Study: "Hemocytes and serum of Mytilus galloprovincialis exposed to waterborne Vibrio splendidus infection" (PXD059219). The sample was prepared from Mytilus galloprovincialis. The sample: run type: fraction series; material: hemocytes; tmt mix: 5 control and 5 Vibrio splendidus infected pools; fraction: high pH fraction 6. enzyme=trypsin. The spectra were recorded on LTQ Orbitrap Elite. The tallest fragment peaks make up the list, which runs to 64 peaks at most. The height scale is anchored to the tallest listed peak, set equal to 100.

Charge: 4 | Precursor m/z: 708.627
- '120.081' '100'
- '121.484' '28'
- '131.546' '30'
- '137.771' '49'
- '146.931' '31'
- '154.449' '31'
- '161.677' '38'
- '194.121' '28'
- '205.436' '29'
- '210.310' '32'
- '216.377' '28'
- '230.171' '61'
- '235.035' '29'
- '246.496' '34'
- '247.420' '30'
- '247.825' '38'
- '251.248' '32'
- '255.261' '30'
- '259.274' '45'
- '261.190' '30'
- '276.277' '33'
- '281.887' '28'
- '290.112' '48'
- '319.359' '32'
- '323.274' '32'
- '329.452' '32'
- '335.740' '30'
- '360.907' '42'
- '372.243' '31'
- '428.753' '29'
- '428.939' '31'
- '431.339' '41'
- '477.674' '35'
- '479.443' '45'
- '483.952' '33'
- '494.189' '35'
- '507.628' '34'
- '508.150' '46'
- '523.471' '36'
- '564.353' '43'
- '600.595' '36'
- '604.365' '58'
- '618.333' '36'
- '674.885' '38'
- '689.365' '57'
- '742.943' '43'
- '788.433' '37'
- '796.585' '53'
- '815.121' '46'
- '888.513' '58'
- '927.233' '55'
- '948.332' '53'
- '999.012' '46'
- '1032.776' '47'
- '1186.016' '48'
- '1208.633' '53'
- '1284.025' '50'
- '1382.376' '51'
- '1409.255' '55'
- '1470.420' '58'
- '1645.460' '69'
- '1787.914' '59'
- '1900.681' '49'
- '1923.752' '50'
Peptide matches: {"(tmt)-DSSVAVVVYDITNANSFQQTSK(tmt)": "60%"}
Precursor neutral mass: 2830.479 Da
Assignments: 564.353 is y3 | 618.333 is b4 | 689.365 is b5 | 788.433 is b6 | 120.081 is imm(F) | 230.171 is intact tag